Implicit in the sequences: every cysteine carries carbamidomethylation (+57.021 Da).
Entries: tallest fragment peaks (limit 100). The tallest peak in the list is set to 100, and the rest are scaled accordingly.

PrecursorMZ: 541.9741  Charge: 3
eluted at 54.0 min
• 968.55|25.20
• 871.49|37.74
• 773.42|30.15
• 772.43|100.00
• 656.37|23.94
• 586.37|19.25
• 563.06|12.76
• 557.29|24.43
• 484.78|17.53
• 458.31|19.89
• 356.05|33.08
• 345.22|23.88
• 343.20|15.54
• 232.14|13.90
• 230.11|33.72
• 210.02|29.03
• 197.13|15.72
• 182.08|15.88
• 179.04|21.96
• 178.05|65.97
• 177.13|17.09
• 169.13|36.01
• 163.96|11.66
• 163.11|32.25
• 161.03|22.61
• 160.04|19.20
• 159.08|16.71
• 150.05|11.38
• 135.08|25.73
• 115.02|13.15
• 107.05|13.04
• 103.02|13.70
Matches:
- TGAIVDVPVGEQLLGR - 50%
- TGAIVDVPVGEQILGR - 50%
Precursor neutral mass: 1622.900 Da
Annotated peaks for the first candidate:
  159.08 b2
  169.13 internal VP-CO
  197.13 internal VP
  230.11 b3
  232.14 y2
  343.20 b4
  345.22 y3
  458.31 y4
  484.78 y9^2
  557.29 b6
  586.37 y5
  656.37 b7
  772.43 y7
  871.49 y8
  968.55 y9

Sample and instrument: Proteins were cut into peptides with trypsin. The instrument was Q Exactive, and the fragmentation method was HCD.